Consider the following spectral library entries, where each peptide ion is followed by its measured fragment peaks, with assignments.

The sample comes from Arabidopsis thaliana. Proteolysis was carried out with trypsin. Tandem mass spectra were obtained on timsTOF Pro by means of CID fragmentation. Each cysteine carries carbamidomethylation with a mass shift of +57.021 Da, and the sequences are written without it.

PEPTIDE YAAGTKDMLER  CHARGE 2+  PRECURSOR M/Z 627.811
208.105 2
235.111 4 b2
275.119 1
298.149 2
306.145 1 b3
308.139 2
354.228 2
364.178 2
378.229 2
393.730 2
417.251 3 y3
419.181 2
437.729 1 y7-H2O++
446.205 4 b5-H2O
447.245 2
467.252 2
476.263 3
489.232 2
501.098 3
506.261 2
510.786 6
510.816 3
525.270 3
535.796 2
537.305 2
548.295 9 y4
548.318 2
549.323 2
560.800 2
572.810 2
602.303 2
606.318 2
610.312 2
618.819 2 parent-H2O++
618.875 2
619.318 3 parent-H2O++ iso1
619.859 2
624.254 2
663.321 11 y5
664.368 2
717.372 2
781.389 2
791.404 9 y6
791.437 2
802.401 3
818.498 2
847.396 2
892.462 1 y7
900.449 2
929.541 2
931.470 2 y8-H2O
949.492 30 y8
983.518 2
985.482 1
996.581 1
1002.501 7 y9-H2O
1002.530 2
1020.479 1
1020.528 50 y9
1020.550 22
1091.560 2 y10
1091.569 30
1093.598 3
1254.636 100 parent
Estimated confidence: 0.99

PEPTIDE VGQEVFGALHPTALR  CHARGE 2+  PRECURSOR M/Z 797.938
275.135 2
288.211 3 y2
312.056 3
315.142 3
316.142 3
339.208 2
358.169 4
369.183 4
376.204 3
386.210 5 a4
414.203 19 b4
429.873 3
442.202 2
447.897 3
461.958 2
468.232 3
468.280 4 y9++
480.953 13
485.283 3
486.285 4
489.292 3
513.284 4
526.915 3
541.904 4
542.910 6
543.259 3
543.926 12
544.244 3
544.918 10
557.351 35 y5
557.875 5
558.860 3
559.898 6
561.963 3
591.347 6 y11++
615.326 7
618.305 2
626.885 3
632.362 4
647.367 2 y12-NH3++
655.874 8 y12++
710.919 3
711.893 3
711.936 24
711.972 5
748.405 9 y14++
762.916 3
763.438 3
772.372 3
780.940 2
785.385 5
789.440 5 parent-NH3++
807.489 8 y7
878.528 2 y8
879.528 4
935.554 10 y9
936.588 2
1010.546 2
1081.643 9
1082.628 36 y10
1181.692 4 y11
1182.723 3
1386.821 18
1594.899 100 parent
Estimated confidence: 0.99

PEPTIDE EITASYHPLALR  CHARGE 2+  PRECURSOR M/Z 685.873
215.143 2 a2
282.139 2
326.175 6 b3-H2O
339.173 2
344.181 3 b3
345.190 2
353.732 2 y6++
370.154 3
377.191 2
388.184 4
389.166 3
395.197 2
395.264 2
397.216 5 b4-H2O
422.205 2
423.189 3
438.251 2
438.724 2
439.224 3
466.243 4
476.246 2
478.781 18 y8++
484.248 6 b5-H2O
484.260 3
495.264 2
502.263 6 b5
514.269 3
514.299 4 y9++
514.800 8
534.267 5
552.365 2 y5-NH3
555.808 6 y10-H2O++
560.255 5
560.328 2
564.825 30 y10++
569.384 64 y5
570.373 4
583.293 2
595.273 2
610.417 2
621.356 3 y11++
621.860 5
630.291 2
645.807 3
664.875 2
665.341 2
676.877 24 parent-H2O++
677.382 29 parent-NH3++
677.467 2
688.415 6
706.449 27 y6
707.470 7
774.384 5
785.373 4
801.380 9
862.462 2
869.512 23 y7
935.484 2
956.509 5
956.542 17 y8
1027.585 23 y9
1128.629 11 y10
1130.643 2
1369.751 100
Estimated confidence: 0.99